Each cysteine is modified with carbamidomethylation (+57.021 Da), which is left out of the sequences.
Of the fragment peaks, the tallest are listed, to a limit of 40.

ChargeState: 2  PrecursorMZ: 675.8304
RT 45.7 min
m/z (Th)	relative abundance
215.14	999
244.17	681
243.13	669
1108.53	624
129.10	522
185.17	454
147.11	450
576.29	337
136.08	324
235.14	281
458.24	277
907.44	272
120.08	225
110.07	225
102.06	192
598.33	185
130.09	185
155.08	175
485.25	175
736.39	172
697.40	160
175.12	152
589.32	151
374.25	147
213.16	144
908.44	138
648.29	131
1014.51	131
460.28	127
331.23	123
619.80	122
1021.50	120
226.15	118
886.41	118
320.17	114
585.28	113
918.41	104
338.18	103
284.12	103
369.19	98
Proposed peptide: LESNGNFEEAIK - 0.99
Mods: none
Molecular formula: C58H91N15O22
Error: -0.0 ppm
Matched intensity: 49%
Protein: Multifunctional fusion protein (tsf, D1J791)
Taxon: Ectocarpus siliculosus
Neutral mass: 1349.646 Da
Peptide ends: one end was not made by the enzyme
Order not shown by the fragments: L1-E2, G5-N6, A10-I11
What each peak is: imm E at 102.06 | imm F at 120.08 | y1-H2O at 129.10 | y1-NH3 at 130.09 | y1 at 147.11 | a2 at 215.14 | b2 at 243.13 | y3 at 331.23 | y4 at 460.28 | y5 at 589.32 | y6 at 736.39 | y8 at 907.44 | y9 at 1021.50 | y10 at 1108.53

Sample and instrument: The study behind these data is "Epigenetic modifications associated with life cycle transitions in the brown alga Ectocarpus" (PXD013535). Derived from Ectocarpus siliculosus. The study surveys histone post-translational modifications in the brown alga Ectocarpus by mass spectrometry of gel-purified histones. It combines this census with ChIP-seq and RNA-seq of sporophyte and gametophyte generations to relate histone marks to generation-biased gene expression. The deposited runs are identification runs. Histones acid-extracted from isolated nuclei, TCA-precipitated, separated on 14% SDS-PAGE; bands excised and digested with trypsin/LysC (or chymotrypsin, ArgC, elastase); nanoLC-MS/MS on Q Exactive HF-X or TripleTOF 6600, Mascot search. Experimental condition: strain: Ec32; material: histones from isolated nuclei; extract: acid-extracted histones, SDS-PAGE gel band, protease digest. Cleaved with trypsin. Peptides were fragmented with HCD and the spectra were recorded on Q Exactive HF-X.